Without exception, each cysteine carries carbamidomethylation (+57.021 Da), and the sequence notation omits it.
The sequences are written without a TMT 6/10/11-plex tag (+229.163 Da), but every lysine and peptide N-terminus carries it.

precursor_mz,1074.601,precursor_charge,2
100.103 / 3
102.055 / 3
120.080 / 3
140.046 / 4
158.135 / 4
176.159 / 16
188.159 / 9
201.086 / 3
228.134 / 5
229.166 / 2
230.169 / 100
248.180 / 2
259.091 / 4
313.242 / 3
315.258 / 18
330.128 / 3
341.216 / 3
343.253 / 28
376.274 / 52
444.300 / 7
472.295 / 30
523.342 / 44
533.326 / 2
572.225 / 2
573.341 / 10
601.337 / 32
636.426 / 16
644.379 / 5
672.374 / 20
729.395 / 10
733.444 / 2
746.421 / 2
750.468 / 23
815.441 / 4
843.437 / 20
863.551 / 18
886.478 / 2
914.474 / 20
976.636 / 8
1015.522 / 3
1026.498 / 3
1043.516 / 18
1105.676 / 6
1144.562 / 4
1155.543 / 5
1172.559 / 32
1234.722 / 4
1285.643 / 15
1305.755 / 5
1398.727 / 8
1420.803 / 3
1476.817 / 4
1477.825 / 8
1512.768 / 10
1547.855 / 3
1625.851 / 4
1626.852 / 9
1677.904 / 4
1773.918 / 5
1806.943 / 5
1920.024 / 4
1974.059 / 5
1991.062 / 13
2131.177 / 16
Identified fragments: 376.274 = y(1)+ +K; 523.342 = y(2)+ +F; 636.426 = y(3)+ +I; 750.468 = y(4)+ +N; 863.551 = y(5)+ +L; 976.636 = y(6)+ +I; 1105.676 = y(7)+ +E; 1234.722 = y(8)+ +E; 1305.755 = y(9)+ +A; 1476.817 = y(11)+ +GN; 1547.855 = y(12)+ +A; 343.253 = b(1)+ +L; 472.295 = b(2)+ +E; 601.337 = b(3)+ +E; 672.374 = b(4)+ +A; 729.395 = b(5)+ +G; 843.437 = b(6)+ +N; 914.474 = b(7)+ +A; 1043.516 = b(8)+ +E; 1172.559 = b(9)+ +E; 1285.643 = b(10)+ +I; 1398.727 = b(11)+ +L; 1512.768 = b(12)+ +N; 1625.851 = b(13)+ +I; 733.444 = y(4)-NH3+; 644.379 = y(9)-H2O++; 1026.498 = b(8)-NH3+; 315.258 = a(1)+; 444.300 = a(2)+; 573.341 = a(3)+; 815.441 = a(6)+; 886.478 = a(7)+; 1015.522 = a(8)+; 1144.562 = a(9)+; 201.086 = int. EA; 228.134 = int. LN; 259.091 = int. EE; 330.128 = int. EEA; 341.216 = int. ILN; 102.055 = E immonium; 120.080 = F immonium; 230.169 = intact tag
Peptide matches:
1. LEEAGNAEEILNIFK (0.99)
Modified residues: only the fixed ones
Molecular formula: C91[13C]8H160N20[15N]2O30
Cleavages seen: 14 of 14
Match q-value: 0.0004
Precursor neutral mass: 2147.187 Da
Order taken from the database: none

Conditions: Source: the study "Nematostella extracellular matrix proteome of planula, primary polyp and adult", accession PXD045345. Biological source: Nematostella vectensis. Recorded for this sample: material: decellularized mesoglea (extracellular matrix). Protease used: trypsin. Measurements were performed with Q Exactive as the instrument.